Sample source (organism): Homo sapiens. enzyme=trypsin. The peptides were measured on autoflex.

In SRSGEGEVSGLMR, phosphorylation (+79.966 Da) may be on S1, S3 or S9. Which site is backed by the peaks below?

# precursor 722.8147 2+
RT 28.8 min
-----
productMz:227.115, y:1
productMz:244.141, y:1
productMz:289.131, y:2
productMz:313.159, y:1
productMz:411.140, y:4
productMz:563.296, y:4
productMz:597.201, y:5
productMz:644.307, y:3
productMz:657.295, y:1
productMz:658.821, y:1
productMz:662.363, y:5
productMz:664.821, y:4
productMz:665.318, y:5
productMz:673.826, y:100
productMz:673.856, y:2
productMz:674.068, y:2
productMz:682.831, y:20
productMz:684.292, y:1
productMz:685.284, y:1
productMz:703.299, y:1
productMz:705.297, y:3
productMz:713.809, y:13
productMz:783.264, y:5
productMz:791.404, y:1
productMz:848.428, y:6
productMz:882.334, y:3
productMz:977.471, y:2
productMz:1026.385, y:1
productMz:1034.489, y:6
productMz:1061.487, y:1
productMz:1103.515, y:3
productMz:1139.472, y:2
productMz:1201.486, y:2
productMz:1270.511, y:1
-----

The modification must be on S3, not on S1, to fit b_2 at 244.141 and y_11 at 1201.486. Agreement with b_7 at 783.264, y_8 at 848.428 and y_10 at 1034.489 is found for S3 but not for S9. So it is S3: SRS[+79.9663]GEGEVSGLMR.

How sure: 99%
Annotation:
673.826: precursor-H3PO4^2
713.809: precursor-H2O^2
848.428: y_8
1034.489: y_10
783.264: b_7
597.201: b_5
662.363: y_6
563.296: y_5
411.140: b_3
882.334: b_8
1103.515: y_11-H3PO4
1201.486: y_11
977.471: y_9
1139.472: b_11
289.131: y_2-NH3
313.159: b_3-H3PO4
685.284: b_7-H3PO4
791.404: y_7
1026.385: b_10
227.115: b_2-NH3
1270.511: b_12
244.141: b_2